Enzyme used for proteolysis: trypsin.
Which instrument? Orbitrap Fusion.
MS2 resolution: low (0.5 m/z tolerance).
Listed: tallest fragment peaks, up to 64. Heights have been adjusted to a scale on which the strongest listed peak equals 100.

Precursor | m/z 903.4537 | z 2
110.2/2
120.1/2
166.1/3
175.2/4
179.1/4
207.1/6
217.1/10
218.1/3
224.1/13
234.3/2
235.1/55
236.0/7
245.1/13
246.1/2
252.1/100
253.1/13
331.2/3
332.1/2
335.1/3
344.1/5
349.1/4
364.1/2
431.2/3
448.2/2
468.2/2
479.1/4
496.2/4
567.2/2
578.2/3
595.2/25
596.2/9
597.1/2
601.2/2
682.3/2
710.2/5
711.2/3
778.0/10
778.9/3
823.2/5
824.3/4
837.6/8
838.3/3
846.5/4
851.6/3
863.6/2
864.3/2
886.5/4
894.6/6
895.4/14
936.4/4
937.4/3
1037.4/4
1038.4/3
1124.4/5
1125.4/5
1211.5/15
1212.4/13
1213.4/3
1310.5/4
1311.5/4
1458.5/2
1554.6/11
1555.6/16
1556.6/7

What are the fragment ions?
y2	335.1
y3	448.2
y5	710.2
y6	823.2
y7	936.4
y8	1037.4
y9	1124.4
y11	1310.5
y13	1554.6
y13²⁺	778.0
y14²⁺	846.5
b2	252.1
b3	349.1
b4	496.2
b6	682.3
y14-H2O²⁺	837.6
b2-NH3	235.1
b4-NH3	479.1
a2	224.1
a4	468.2
a5	567.2
y4 or b5	595.2
y10 or b11	1211.5
p-NH3²⁺	895.4
y5+i	711.2
y7+i	937.4
y8+i	1038.4
y11+i	1311.5

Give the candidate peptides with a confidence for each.
1. NHPFVSSTLLDFLC[+57.0215]R	0.99

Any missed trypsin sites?
No missed cleavages.